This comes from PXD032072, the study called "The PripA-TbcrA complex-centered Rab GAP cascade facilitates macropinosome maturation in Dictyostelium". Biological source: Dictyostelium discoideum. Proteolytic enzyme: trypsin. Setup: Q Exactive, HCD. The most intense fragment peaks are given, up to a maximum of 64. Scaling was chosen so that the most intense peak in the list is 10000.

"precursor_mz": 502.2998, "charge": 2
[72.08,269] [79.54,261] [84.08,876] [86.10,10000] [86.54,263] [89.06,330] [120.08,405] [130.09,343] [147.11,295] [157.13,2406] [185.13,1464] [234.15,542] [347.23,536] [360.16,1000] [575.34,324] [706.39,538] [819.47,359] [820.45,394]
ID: IAIMDILSK
Certainty: 99%
Chemical formula: C45H82N10O13S; Theoretical neutral mass: 1002.5784 Da; Bond coverage: 6 of 8; Source protein: 26S proteasome non-ATPase regulatory subunit 2 (psmD2, Q54BC6); Protein positions: 681-689; Organism: Dictyostelium discoideum; Order taken from the database: I1-A2, D5-I6
Explained peaks: 84.08 immonium K-NH3, 86.10 immonium L/I, 130.09 y1-NH3, 147.11 y1, 157.13 a2, 185.13 b2, 234.15 y2, 347.23 y3, 360.16 internal IMD, 575.34 y5, 706.39 y6, 819.47 y7